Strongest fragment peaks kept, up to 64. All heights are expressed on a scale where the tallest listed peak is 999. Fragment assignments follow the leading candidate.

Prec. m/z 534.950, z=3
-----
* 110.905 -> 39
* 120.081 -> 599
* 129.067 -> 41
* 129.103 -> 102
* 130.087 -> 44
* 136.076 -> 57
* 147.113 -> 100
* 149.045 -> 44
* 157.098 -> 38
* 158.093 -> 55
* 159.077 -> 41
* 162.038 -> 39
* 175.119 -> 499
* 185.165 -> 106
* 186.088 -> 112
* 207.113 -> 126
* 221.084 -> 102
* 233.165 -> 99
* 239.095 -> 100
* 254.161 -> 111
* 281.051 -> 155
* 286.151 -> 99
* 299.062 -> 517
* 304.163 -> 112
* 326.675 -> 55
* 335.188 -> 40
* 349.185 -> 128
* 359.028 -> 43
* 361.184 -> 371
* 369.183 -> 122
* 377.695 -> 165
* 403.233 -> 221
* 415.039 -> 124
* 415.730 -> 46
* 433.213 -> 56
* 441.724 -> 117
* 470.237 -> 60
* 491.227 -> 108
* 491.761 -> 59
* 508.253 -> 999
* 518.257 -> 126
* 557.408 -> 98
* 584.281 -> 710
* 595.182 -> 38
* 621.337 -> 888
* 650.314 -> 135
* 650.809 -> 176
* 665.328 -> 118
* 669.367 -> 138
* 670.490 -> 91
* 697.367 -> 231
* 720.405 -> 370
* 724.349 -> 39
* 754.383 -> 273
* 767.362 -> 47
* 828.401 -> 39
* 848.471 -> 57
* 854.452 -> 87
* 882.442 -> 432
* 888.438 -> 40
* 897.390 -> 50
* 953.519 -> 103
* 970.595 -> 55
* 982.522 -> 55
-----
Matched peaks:
175.119 → y1
304.163 → y2
361.184 → y3
508.253 → y4
621.337 → y5
720.405 → y6
848.471 → y7
254.161 → b2
470.237 → b4
584.281 → b5
697.367 → b6
349.185 → b6 2+
754.383 → b7
377.695 → b7 2+
882.442 → b8
441.724 → b8 2+
158.093 → y1-NH3
286.151 → y2-H2O
491.227 → y4-NH3
415.730 → y7-H2O 2+
369.183 → b7-NH3 2+
433.213 → b8-NH3 2+
669.367 → a6
854.452 → a8
186.088 → int GQ
120.081 → F immonium
Sequence: RPSENLGQVLFGER isolated at M+1 (confidence 90%)
Formula: C69H112N22O22 | Matched intensity: 66% | Backbone bonds with an ion: 11 of 13 | Measured neutral mass: 1601.828 Da (M+1 peak) | Order not fixed by the main ion series: R1-P2, S3-E4

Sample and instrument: In terms of species, the sample is from Homo sapiens. The digestion used trypsin. Fragmentation | HCD.